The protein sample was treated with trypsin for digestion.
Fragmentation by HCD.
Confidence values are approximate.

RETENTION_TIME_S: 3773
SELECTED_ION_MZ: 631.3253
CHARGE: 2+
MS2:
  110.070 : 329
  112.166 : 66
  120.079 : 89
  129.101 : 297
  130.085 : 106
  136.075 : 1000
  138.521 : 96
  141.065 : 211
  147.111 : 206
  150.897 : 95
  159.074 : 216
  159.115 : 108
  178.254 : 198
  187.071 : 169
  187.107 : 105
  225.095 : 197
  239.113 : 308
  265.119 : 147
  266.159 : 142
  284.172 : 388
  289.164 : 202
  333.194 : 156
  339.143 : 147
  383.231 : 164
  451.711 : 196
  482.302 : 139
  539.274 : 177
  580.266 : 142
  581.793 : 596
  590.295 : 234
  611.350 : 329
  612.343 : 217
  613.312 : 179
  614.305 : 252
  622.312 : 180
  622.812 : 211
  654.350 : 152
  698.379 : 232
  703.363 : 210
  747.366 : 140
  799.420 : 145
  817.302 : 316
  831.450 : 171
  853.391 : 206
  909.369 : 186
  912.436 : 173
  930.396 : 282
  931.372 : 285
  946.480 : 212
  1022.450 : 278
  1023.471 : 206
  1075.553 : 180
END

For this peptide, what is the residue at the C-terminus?
Lysine, written K.

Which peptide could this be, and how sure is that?
1) VSEDKIEQWK, probability 0.99

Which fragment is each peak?
* 129.10 = y1-H2O
* 130.09 = y1-NH3
* 147.11 = y1
* 159.12 = a2
* 187.11 = b2
* 333.19 = y2
* 581.79 = y9++
* 590.30 = y4
* 622.31 = prec-H2O++
* 622.81 = prec-NH3++
* 654.35 = b6-H2O
* 912.44 = b8-NH3
* 946.48 = y7
* 1075.55 = y8